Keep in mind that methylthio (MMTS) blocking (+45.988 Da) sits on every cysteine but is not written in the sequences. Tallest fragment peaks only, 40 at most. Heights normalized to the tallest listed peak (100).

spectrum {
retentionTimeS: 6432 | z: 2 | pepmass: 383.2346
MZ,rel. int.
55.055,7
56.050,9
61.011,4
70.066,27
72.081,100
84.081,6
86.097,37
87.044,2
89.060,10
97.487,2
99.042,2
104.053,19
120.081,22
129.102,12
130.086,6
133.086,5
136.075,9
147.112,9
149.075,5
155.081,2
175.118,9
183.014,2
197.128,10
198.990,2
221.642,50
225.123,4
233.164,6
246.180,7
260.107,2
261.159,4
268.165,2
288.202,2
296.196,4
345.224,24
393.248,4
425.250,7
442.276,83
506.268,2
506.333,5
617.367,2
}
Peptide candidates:
* (-17.03)-QLVPGLR, probability 99%
Monoisotopic mass: 764.4545 Da
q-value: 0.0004
Protein match: Sterol-4-alpha-carboxylate 3-dehydrogenase ERG26, decarboxylating (ERG26, P53199)
Position in protein: 189-195
Measured neutral mass: 764.455 Da
Residues whose order the peaks leave open: Q1-L2
Fragment matches: imm(P) = 70.066, imm(V) = 72.081, imm(L/I) = 86.097, PG internal = 155.081, y1 = 175.118, a2 = 197.128, y4++ = 221.642, b2 = 225.123, PGL internal = 268.165, y2 = 288.202, a3 = 296.196, y3 = 345.224, y4-NH3 = 425.250, y4 = 442.276

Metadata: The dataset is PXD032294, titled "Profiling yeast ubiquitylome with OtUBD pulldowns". This one is from Saccharomyces cerevisiae. Sample conditions: material: whole cell lysate, affinity pulldown eluate; medium: YPD; time: mid-exponential phase. The peptides come from proteins digested with trypsin. The measurements were made on Q Exactive.